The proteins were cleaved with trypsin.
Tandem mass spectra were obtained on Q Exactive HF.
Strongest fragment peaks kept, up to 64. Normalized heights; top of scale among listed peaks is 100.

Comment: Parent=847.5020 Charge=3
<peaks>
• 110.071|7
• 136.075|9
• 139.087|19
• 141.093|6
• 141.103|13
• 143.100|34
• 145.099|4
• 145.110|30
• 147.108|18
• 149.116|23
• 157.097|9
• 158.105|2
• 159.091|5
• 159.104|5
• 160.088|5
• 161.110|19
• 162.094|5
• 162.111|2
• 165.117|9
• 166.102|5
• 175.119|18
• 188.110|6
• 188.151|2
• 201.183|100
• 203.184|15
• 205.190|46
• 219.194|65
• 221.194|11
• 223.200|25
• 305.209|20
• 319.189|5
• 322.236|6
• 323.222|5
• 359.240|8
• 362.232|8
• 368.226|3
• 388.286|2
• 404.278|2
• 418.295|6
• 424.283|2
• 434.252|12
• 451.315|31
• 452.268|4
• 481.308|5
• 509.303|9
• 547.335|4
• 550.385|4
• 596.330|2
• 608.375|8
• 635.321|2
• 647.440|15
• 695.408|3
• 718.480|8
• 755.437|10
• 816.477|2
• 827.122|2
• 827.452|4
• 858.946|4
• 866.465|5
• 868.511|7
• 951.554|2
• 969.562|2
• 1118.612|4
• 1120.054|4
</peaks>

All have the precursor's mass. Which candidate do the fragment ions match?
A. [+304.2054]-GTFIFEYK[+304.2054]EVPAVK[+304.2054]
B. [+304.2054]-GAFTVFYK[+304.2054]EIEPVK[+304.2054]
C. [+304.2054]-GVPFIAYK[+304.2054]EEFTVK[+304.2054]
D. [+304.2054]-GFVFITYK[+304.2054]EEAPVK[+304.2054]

The answer is [+304.2054]-GFVFITYK[+304.2054]EEAPVK[+304.2054], option D.

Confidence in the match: 99%
Identified fragments:
immonium Y	136.075
whole tag	305.209
b1	362.232
y1	451.315
a2	481.308
b2	509.303
y2	550.385
b3	608.375
y3	647.440
y4	718.480
b4	755.437
b5	868.511
b6-H2O	951.554
b6	969.562